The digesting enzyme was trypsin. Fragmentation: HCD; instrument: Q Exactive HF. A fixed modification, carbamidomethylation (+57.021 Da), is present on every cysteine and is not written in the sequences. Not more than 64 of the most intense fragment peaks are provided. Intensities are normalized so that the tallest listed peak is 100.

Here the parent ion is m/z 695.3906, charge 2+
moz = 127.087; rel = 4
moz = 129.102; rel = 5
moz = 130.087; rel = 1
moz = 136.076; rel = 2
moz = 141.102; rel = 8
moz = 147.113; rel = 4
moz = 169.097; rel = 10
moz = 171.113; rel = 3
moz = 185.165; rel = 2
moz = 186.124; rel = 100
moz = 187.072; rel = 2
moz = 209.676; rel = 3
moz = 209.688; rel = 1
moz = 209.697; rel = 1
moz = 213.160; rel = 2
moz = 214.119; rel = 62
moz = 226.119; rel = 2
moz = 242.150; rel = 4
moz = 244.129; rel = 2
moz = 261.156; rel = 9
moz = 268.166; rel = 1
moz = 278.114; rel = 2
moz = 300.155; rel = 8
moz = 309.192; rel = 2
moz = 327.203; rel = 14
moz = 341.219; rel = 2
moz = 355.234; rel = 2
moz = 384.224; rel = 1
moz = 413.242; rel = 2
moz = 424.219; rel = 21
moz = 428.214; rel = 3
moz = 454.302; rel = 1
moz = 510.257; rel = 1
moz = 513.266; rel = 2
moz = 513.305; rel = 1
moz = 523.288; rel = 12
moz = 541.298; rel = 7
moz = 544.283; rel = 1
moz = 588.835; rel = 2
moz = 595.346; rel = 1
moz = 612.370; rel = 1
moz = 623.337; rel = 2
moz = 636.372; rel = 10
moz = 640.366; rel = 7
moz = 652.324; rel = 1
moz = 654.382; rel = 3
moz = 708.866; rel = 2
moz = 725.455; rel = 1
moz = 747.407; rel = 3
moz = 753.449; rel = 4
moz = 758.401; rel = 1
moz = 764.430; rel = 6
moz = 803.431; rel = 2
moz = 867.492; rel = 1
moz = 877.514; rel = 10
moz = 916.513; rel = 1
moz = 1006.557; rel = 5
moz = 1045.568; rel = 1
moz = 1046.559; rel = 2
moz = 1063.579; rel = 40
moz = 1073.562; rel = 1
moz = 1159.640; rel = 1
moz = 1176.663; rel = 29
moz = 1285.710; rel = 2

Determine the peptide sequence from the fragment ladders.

Charge 2+ and m/z 695.3906 put the neutral mass of the precursor at 1388.767 Da.

Reading the y ions from the C-terminus, with water plus a proton (19.018) as the start:
y1 147.113: +128.095 = K
y2 261.156: +114.043 = N
y3 424.219: +163.063 = Y
y4 523.288: +99.069 = V
y5 636.372: +113.084 = L/I
y6 764.430: +128.058 = Q
y7 877.514: +113.084 = L/I
y8 1006.557: +129.043 = E
y9 1063.579: +57.022 = G
y10 1176.663: +113.084 = L/I
From the last y ion to the intact peptide (MH+): 213.11 = a gap consistent with G + R, or N + V

With a proton (1.007) as the starting point, the b ladder from the N-terminus reads:
b2 214.119: +213.112 = a gap consistent with G + R, or N + V
b3 327.203: +113.084 = L/I
b4 384.224: +57.021 = G
b5 513.266: +129.042 = E
b(n) 867.492: +354.226 = a stretch that the mass alone does not identify

From these steps alone: [213.112]LGELQLVYNK. L stands for leucine or isoleucine, which have the same mass.

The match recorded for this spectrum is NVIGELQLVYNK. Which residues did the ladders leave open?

NV weighs 213.111, for the gap of 213.112.
Calculated mass 1388.766 Da; observed 1388.767 Da.

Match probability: 0.99
Peak identities: y1-H2O = 129.102, y1-NH3 = 130.087, immonium Y = 136.076, y1 = 147.113, internal IG = 171.113, internal VI-CO = 185.165, a2 = 186.124, internal GE = 187.072, internal VI = 213.160, b2 = 214.119, internal LQ = 242.150, y2-NH3 = 244.129, y2 = 261.156, internal YN = 278.114, internal IGE = 300.155, b3-H2O = 309.192, b3 = 327.203, internal QLV = 341.219, internal LQL = 355.234, b4 = 384.224, internal IGEL = 413.242, y3 = 424.219, internal GELQ = 428.214, internal LQLV = 454.302, b5 = 513.266, y4 = 523.288, y10^2+ = 588.835, y5 = 636.372, y6-NH3 = 747.407, y6 = 764.430, b8 = 867.492, y7 = 877.514, y8 = 1006.557, y9-H2O = 1045.568, y9-NH3 = 1046.559, y9 = 1063.579, y10-NH3 = 1159.640, y10 = 1176.663